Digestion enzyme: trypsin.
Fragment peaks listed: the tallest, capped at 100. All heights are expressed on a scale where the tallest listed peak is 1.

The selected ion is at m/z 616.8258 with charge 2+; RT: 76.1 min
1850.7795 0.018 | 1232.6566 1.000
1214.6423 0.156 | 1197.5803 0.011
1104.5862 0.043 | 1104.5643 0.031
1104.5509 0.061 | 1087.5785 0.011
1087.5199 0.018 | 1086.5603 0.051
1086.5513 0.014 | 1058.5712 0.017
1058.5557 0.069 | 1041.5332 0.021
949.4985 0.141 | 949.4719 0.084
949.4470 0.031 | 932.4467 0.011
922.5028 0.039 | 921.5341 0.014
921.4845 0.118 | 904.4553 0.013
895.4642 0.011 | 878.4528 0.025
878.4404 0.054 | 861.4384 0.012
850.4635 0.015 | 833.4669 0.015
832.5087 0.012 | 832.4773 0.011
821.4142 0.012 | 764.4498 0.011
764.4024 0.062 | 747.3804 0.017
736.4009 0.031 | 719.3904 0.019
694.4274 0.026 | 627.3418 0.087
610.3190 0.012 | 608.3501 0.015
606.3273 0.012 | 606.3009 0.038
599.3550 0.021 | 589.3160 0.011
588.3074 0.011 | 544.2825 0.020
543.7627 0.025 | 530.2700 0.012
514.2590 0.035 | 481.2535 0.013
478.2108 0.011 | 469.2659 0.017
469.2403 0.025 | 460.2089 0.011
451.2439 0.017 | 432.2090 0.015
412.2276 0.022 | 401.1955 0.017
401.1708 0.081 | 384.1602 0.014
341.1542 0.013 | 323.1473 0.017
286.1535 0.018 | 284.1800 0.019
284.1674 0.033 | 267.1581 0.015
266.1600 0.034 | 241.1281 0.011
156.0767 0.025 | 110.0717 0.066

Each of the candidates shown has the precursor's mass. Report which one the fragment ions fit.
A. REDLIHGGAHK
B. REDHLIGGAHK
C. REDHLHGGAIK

A, that is, REDLIHGGAHK.

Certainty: 99%
Peak assignments: 921.48 (a9) | 627.34 (b5) | 949.47 (b9) | 401.17 (b3) | 1058.56 (y10-H2O) | 110.07 (Imm-H) | 764.40 (b6) | 606.30 (y6) | 514.26 (b4) | 266.16 (y2-H2O) | 284.17 (y2) | 736.40 (a6) | 878.45 (b8) | 543.76 (b10 2+) | 469.24 (y5) | 412.23 (y4) | 719.39 (y7) | 286.15 (b2) | 747.38 (b6-NH3) | 1086.55 (b10) | 861.44 (b8-NH3) | 821.41 (b7) | 530.27 (y10-NH3 2+) | 610.32 (b5-NH3) | 832.48 (y8) | 932.45 (b9-NH3)